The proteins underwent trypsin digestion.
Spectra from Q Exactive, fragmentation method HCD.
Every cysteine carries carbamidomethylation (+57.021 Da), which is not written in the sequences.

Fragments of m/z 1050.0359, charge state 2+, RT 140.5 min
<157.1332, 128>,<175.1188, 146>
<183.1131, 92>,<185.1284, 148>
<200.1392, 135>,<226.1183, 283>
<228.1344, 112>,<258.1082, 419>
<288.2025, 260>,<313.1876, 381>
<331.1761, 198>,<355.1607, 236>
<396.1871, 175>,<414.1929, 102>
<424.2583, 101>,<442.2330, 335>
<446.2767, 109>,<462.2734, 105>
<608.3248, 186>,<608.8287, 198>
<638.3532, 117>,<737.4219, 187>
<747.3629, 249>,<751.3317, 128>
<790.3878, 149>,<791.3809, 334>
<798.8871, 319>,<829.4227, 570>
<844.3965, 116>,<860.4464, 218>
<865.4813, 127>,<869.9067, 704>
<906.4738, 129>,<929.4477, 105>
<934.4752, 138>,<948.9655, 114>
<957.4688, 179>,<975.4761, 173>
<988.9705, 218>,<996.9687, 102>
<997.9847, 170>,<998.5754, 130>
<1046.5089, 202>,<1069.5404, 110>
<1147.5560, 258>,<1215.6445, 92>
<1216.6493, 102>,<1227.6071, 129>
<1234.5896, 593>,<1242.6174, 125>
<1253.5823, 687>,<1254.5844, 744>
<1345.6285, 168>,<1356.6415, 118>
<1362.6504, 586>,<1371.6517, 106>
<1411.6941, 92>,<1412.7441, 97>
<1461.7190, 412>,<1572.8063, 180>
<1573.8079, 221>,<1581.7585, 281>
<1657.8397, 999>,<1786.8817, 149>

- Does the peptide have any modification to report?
  Negative.

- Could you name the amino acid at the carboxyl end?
  R, arginine.

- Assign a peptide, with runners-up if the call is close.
  AIQEPVVQSTADLSQEDIR, firm, 99%

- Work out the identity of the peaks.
  175.1188 -> y1; 288.2025 -> y2; 747.3629 -> y6; 860.4464 -> y7; 975.4761 -> y8; 1046.5089 -> y9; 1147.5560 -> y10; 1234.5896 -> y11; 1362.6504 -> y12; 1461.7190 -> y13; 1657.8397 -> y15; 829.4227 -> y15(2+); 1786.8817 -> y16; 185.1284 -> b2; 313.1876 -> b3; 442.2330 -> b4; 638.3532 -> b6; 737.4219 -> b7; 865.4813 -> b8; 957.4688 -> y8-18; 1345.6285 -> y12-17; 948.9655 -> y17-18(2+); 157.1332 -> a2; 200.1392 -> int(VQ-28); 228.1344 -> int(VQ); 258.1082 -> int(QE); 355.1607 -> int(QEP); 424.2583 -> int(PVVQ)

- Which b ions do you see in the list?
  b2, b3, b4, b6, b7 and b8.

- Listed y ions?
  y1, y2, y6, y7, y8, y9, y10, y11, y12, y13, y15 and y16.

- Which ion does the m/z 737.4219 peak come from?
  For m/z 737.4219, the assignment is b7: the first 7 residues (AIQEPVV), charge 1+.